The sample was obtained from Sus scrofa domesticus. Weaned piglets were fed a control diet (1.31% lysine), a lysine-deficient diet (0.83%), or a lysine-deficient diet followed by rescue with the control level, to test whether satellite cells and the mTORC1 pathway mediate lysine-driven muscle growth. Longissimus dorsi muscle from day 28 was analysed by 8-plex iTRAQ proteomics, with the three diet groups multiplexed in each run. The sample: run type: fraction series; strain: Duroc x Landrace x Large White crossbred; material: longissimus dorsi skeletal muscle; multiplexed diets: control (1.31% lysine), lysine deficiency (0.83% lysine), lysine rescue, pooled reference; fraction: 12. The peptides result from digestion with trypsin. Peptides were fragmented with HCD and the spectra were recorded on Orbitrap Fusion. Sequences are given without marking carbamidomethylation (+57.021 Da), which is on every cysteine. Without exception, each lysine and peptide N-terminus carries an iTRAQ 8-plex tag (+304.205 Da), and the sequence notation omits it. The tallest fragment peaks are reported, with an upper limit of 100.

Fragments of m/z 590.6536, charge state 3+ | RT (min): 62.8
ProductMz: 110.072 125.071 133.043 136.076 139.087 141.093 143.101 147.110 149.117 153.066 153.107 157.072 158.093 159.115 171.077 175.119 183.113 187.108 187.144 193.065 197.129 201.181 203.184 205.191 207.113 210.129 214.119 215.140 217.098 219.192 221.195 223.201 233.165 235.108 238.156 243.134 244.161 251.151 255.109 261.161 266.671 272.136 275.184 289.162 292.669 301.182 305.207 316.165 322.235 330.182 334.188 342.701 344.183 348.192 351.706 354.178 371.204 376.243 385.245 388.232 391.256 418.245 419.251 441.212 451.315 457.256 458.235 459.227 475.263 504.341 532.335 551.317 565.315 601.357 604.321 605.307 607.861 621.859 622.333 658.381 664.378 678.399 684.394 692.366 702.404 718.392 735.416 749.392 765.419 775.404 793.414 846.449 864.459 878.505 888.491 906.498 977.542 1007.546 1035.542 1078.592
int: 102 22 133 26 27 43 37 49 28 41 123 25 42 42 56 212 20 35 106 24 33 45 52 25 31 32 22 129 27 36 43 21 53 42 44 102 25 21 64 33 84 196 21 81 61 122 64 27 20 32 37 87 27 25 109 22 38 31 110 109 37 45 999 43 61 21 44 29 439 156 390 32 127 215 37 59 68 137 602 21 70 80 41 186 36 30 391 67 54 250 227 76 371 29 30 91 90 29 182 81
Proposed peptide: NLCTLELFSVNR
Conf.: firm, 99%
Mods: only the fixed ones; Elemental formula: C70[13C]7H128N21[15N]O23S; Monoisotopic mass: 1768.9449 Da; Precursor error: -3.3 ppm; Matched intensity: 69%; Backbone bonds with an ion: 11 of 11
Marked peaks:
ion	m/z
b(1)+	419.251
y(5)+	622.333
y(4)+	475.263
y(6)+	735.416
b(2)+	532.335
y(7)+	864.459
b(4)-H2O+	775.404
b(4)+	793.414
y(1)+	175.119
y(2)-NH3+	272.136
b(3)+	692.366
b(6)+	1035.542
a(2)+	504.341
imm. C(cam)	133.043
int(TL)	215.140
y(3)+	388.232
int(TL-CO)	187.144
int(LE)	243.134
b(5)+	906.498
y(8)+	977.542
y(9)+	1078.592
y(2)+	289.162
y(7)-H2O+	846.449
a(3)+	664.378
y(5)-NH3+	605.307
a(4)+	765.419
int(LF-CO)	233.165
y(4)-NH3+	458.235
int(FS)	235.108
y(1)-NH3+	158.093
y(3)-NH3+	371.204
a(1)+	391.256
y(5)-H2O+	604.321
int(SV)	187.108
int(TL-H2O)	197.129
int(LF)	261.161
int(LFS-H2O)	330.182
int(FS-CO)	207.113
b(5)-H2O+	888.491
y(6)-NH3+	718.392
a(5)+	878.505
a(6)+	1007.546
int(FS-H2O)	217.098
int(TLE)	344.183
int(LFS)	348.192
int(VN)	214.119
y(4)-H2O+	457.256